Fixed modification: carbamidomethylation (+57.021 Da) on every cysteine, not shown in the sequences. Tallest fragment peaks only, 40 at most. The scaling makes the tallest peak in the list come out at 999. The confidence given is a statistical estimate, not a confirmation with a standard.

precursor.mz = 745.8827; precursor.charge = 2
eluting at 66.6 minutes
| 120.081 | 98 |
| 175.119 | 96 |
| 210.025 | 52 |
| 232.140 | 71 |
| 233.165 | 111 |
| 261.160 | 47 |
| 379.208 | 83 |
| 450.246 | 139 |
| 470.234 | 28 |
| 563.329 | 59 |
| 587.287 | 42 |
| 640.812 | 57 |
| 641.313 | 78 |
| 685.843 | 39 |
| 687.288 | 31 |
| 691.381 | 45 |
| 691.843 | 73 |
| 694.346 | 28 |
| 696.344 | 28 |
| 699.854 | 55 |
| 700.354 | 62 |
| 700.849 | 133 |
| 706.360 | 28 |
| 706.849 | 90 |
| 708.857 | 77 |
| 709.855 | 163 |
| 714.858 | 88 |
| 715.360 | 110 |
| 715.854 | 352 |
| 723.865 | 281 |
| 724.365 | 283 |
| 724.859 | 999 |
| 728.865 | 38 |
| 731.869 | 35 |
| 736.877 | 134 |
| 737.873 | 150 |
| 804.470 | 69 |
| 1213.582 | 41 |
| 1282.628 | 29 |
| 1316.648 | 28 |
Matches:
1. FLSSTELQIAFGR with a sodium ion in place of a proton (+21.982 Da) (unlocalised): 0.90
Source protein: C-phycocyanin alpha subunit (cpcA, Q54715)
Residues: 18-30
Organism: Synechocystis sp.
Neutral mass: 1489.751 Da
Annotation:
120.081 imm. F
175.119 y1
232.140 y2
233.165 a2
261.160 b2
379.208 y3
450.246 y4
563.329 y5
687.288 b6
691.381 y6
736.877 p-H2O^2
804.470 y7
1213.582 y11-NH3
1316.648 b12

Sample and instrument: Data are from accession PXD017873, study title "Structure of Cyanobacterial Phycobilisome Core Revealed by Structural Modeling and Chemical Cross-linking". Source species: Synechocystis sp. PCC 6803 substr. GT-S. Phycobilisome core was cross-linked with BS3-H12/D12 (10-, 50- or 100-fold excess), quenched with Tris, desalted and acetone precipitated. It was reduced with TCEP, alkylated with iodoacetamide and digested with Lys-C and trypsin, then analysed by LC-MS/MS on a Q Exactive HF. Digestion was done with trypsin. Measurements were performed with Q Exactive HF as the instrument.